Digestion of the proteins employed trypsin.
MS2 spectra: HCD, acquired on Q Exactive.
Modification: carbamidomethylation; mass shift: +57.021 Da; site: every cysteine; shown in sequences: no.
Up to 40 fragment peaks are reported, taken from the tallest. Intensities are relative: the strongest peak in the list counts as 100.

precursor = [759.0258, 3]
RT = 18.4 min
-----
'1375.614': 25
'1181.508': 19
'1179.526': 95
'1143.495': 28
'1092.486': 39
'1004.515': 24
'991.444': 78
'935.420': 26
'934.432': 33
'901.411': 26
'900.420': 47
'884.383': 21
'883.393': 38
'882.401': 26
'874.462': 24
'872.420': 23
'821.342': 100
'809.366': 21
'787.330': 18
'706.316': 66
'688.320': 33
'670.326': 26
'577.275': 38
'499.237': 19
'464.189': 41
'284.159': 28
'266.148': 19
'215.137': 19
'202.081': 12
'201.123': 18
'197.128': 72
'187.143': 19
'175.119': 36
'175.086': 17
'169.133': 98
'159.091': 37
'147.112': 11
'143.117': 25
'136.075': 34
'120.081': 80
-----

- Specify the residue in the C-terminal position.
  Arginine [R].

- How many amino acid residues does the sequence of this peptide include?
  21 residues long.

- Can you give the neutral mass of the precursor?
  The calculation (m/z − 1.00728) × 3 returns 2274.056 Da.

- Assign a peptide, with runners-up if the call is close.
  WGGVNSEGIPVSTGLDELCER, probability 0.99

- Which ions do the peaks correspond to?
  imm W 159.091
int PV-28 169.133
y1 175.119
int PV 197.128
int NS 202.081
int PVS-18 266.148
int PVS 284.159
y3 464.189
y4 577.275
y12^2 688.320
y5 706.316
b8 787.330
y6 821.342
y16-18^2 872.420
b9-18 882.401
b9-17 883.393
b9 900.420
y7 934.432
y8 991.444
y9 1092.486
y10 1179.526

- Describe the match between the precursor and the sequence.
  By calculation the m/z is 759.0268, which means an error of -1.4 ppm.